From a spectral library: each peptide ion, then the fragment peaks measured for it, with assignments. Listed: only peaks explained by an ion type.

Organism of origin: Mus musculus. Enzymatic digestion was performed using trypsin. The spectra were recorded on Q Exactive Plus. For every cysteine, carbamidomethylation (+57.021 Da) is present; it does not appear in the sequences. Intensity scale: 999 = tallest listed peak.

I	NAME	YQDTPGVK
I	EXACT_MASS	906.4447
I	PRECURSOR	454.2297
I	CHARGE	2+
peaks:
744.385; 43 [y7]
727.361; 131 [y7-NH3]
616.329; 187 [y6]
598.320; 32 [y6-H2O]
501.302; 70 [y5]
400.255; 242 [y4]
371.155; 19 [int. DTPG]
363.693; 17 [y7-H2O++]
303.206; 31 [y3]
292.130; 56 [b2]
275.102; 42 [b2-NH3]
254.149; 31 [int. PGV]
246.180; 17 [y2]
157.097; 21 [int. GV]
155.081; 26 [int. PG]
147.113; 104 [y1]
136.076; 999 [Y immonium]
130.086; 60 [y1-NH3]
129.102; 141 [y1-H2O]
101.071; 33 [Q immonium]
88.040; 28 [D immonium]
84.081; 141 [K-NH3 immonium]
84.045; 60 [Q-NH3 immonium]
74.061; 24 [T immonium]
72.081; 239 [V immonium]
70.066; 119 [P immonium]
Confidence: confident, 99%

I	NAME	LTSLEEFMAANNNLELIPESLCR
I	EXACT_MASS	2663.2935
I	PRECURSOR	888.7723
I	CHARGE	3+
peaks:
1435.648; 22 [b13]
1418.625; 13 [b13-NH3]
1229.659; 40 [y10]
1116.570; 167 [y9]
1093.518; 20 [b10]
1075.512; 15 [b10-H2O]
1022.485; 34 [b9]
1004.479; 21 [b9-H2O]
987.528; 170 [y8]
951.447; 29 [b8]
933.437; 23 [b8-H2O]
874.443; 163 [y7]
820.409; 28 [b7]
802.400; 26 [b7-H2O]
761.359; 999 [y6]
744.336; 42 [y6-NH3]
743.349; 18 [y6-H2O]
673.341; 32 [b6]
664.305; 53 [y5]
655.330; 19 [b6-H2O]
544.298; 20 [b5]
535.265; 106 [y4]
526.288; 15 [b5-H2O]
459.210; 15 [int. SLEE]
456.219; 17 [int. NNNL]
448.233; 13 [y3]
431.212; 18 [int. TSLE]
397.244; 20 [b4-H2O]
381.183; 89 [y6++]
372.177; 17 [y6-H2O++]
356.217; 15 [int. LEL]
343.136; 16 [int. NNN]
335.148; 16 [y2]
318.122; 15 [y2-NH3]
314.133; 13 [int. PES]
302.170; 14 [b3]
284.160; 52 [b3-H2O]
243.133; 48 [int. LE]
229.092; 28 [int. NN]
227.102; 20 [int. PE]
215.138; 43 [b2]
201.123; 15 [int. SL]
199.107; 16 [int. PE-CO]
197.128; 18 [b2-H2O]
187.143; 22 [a2]
Confidence: confident, 99%

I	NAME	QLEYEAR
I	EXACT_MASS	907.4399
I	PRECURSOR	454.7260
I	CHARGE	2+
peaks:
780.385; 30 [y6]
667.301; 221 [y5]
649.294; 74 [y5-H2O]
538.261; 206 [y4]
445.719; 132 [parent-H2O++]
375.198; 109 [y3]
246.156; 257 [y2]
225.123; 64 [b2-NH3]
224.139; 78 [b2-H2O]
214.155; 83 [a2]
175.119; 257 [y1]
158.092; 41 [y1-NH3]
136.076; 189 [Y immonium]
112.087; 47 [R-NH3 immonium]
102.055; 251 [E immonium]
101.071; 116 [a1]
86.097; 999 [L/I immonium]
84.045; 228 [E-H2O immonium]
Confidence: confident, 99%